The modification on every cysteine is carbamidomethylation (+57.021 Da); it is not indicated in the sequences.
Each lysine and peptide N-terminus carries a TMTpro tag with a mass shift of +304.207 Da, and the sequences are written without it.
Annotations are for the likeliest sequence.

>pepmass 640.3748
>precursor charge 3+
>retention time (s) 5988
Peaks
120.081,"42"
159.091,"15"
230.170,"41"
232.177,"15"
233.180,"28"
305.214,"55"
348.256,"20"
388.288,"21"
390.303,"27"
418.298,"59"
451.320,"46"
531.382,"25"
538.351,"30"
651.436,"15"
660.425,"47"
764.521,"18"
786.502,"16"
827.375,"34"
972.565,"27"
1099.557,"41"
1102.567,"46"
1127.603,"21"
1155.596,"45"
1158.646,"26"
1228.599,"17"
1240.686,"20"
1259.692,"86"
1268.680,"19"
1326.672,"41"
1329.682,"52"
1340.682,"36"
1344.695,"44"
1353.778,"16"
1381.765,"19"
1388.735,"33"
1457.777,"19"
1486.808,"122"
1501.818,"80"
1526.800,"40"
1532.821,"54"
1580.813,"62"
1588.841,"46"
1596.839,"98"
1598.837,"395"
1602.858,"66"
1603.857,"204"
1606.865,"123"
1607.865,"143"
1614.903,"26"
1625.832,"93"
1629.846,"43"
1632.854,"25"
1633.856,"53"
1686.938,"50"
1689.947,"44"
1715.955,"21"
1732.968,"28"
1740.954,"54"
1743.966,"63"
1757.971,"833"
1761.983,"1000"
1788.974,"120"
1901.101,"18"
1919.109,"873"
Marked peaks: W immonium (159.091) | tag ion (305.214) | a1 (390.303) | b1 (418.298) | y1 (451.320) | b2 (531.382) | y2 (538.351) | y3 (651.436) | b3 (660.425) | y4 (764.521) | y6 (972.565) | a7 (1127.603) | b7 (1155.596) | y7 (1158.646) | a8 (1240.686) | y8 (1259.692) | b8 (1268.680) | a9 (1353.778) | b9 (1381.765) | y9 (1388.735) | y10 (1501.818) | parent (1919.109)
Shortlist:
#1 ILETWGELLSK with a sodium ion in place of a proton (+21.982 Da) (unlocalised): uncertain
Precursor neutral mass: 1918.103 Da

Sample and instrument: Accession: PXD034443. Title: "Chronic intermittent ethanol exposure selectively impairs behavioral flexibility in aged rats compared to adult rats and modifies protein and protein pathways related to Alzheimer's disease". Taxon: Rattus norvegicus. Recorded for this sample: material: hippocampus; time: aged (70 weeks old at start); tmt mix: ethanol gavage and water gavage rats; fraction: 18. Protease for the digest: trypsin. The instrument used was Q Exactive HF.